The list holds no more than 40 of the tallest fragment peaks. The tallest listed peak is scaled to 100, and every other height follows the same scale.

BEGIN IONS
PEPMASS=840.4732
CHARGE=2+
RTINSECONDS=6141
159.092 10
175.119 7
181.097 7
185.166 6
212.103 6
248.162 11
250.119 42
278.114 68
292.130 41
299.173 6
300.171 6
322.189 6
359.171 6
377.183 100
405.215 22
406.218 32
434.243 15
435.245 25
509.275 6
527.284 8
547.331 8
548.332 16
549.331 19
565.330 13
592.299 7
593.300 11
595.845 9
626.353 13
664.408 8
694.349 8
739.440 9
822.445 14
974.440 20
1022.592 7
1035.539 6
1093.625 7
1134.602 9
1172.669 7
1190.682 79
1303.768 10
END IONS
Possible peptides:
- NYVIPAGTTVVIGTFK | 90%
Modifications: none; Precursor error: +1.5 ppm; Share of listed intensity explained: 52%; Bond coverage: 6 of 15; Measured neutral mass: 1678.932 Da
What each peak is:
377.183: b3
1190.682: y12
278.114: b2
250.119: a2
434.243: y4-18
1303.768: y13
595.845: y12^2
664.408: y6
527.284: int(PAGTTV)
547.331: y5-18
1172.669: y12-18
1022.592: y10
1093.625: y11
359.171: b3-18

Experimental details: Species of origin: Bombyx mori. Recorded for this sample: material: whole animal; time: pupa, day 3 post-pupation; stage: pupa. Cleaved with trypsin. The instrument in this experiment was Orbitrap Exploris 480; ions were fragmented by HCD.